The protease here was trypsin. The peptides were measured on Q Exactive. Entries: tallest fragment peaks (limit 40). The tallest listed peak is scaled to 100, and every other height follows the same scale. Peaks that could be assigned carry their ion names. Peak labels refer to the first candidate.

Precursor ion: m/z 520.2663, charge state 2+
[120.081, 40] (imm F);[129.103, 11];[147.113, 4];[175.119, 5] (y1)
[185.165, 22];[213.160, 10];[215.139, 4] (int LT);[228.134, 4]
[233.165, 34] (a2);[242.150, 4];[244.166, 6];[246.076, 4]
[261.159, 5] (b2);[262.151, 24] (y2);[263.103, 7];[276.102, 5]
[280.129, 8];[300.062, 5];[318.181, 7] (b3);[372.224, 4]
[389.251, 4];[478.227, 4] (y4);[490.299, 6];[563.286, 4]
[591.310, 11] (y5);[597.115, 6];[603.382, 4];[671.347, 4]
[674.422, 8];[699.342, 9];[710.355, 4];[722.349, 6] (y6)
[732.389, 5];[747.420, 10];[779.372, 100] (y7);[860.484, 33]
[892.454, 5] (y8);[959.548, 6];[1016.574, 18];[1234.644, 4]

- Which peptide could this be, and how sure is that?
  FIGMLTDSR
How sure: 99%
Other candidates: none
Probably mixed in: IVLSMGVGEALTNKK/3 at m/z 520.63, with y1 (147.11), b2 (213.16), y3 (389.25), y4 (490.30), y5 (603.38), y6 (674.42), y8 (860.48), y9 (959.55), y10 (1016.57), y12 (1234.64)